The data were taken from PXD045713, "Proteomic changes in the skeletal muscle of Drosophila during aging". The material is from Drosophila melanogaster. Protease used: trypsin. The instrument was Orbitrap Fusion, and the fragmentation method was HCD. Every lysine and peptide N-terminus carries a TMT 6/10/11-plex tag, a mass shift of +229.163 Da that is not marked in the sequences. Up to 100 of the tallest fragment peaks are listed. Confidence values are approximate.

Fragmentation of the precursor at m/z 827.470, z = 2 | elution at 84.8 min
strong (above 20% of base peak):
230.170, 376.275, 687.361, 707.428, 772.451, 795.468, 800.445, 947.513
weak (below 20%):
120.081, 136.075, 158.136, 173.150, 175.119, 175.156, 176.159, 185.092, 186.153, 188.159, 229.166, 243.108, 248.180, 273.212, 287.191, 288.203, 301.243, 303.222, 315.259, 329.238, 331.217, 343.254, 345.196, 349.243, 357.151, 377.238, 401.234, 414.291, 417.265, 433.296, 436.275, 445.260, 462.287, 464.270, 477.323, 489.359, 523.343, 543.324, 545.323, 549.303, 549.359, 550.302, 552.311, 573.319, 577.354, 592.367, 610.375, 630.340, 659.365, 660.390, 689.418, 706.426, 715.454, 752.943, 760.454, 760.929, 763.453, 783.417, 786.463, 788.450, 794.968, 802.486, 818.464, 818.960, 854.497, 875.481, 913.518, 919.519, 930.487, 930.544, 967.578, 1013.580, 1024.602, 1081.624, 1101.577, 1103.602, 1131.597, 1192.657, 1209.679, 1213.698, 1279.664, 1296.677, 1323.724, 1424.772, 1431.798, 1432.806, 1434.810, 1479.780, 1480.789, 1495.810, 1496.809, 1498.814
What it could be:
* TNQGGLFPSFK, probability 0.99
Modified residues: only the fixed ones; Theoretical neutral mass: 1652.9292 Da; Matched intensity: 62%; Bonds covered: 10 of 10; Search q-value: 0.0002; Protein match: Alpha-(1,6)-fucosyltransferase (FucT6, Q9VYV5); Protein's organism: Drosophila melanogaster; Neutral mass: 1652.925 Da; Residues the ladder does not order: none
Ion assignments: 230.170 = intact tag, 707.428 = y(4), 376.275 = y(1), 800.445 = b(6), 947.513 = b(7), 772.451 = a(6), 687.361 = b(5), 854.497 = y(5), 523.343 = y(2), 919.519 = a(7), 331.217 = b(1), 573.319 = b(3), 445.260 = b(2), 545.323 = a(3), 1081.624 = y(8), 818.960 = precursor-17^2+, 630.340 = b(4), 303.222 = a(1), 120.081 = immonium F, 610.375 = y(3), 1131.597 = b(9), 930.487 = b(7)-17, 659.365 = a(5), 1024.602 = y(7), 967.578 = y(6), 417.265 = a(2), 1323.724 = y(10), 783.417 = b(6)-17, 689.418 = y(4)-18, 818.464 = precursor-18^2+, 1209.679 = y(9), 1192.657 = y(9)-17, 592.367 = y(3)-18, 1103.602 = a(9), 357.151 = int NQGG, 185.092 = int PS, 243.108 = int NQ